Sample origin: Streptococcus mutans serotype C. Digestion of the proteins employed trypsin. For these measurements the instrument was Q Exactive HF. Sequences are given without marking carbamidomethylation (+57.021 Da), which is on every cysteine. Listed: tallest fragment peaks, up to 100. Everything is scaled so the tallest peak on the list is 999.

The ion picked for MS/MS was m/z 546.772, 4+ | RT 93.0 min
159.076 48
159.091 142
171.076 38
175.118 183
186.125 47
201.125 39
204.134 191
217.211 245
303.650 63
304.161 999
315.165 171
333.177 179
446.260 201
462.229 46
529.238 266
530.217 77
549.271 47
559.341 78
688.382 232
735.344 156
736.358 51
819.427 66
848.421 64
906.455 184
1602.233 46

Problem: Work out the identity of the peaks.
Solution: 204.134: y2, 333.177: y3, 446.260: y4, 559.341: y5, 688.382: y6, 819.427: y7, 906.455: y8, 315.165: b3, 462.229: b4, 549.271: b5, 735.344: b6, 848.421: b7, 186.125: y2-H2O, 159.076: a2, 159.091: imm(W)

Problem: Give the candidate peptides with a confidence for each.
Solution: ADKFSWISTGGGASMELLEGK - 99%

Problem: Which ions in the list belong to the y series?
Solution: y2, y3, y4, y5, y6, y7 and y8.

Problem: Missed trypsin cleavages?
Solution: Total missed: 1 (after K3).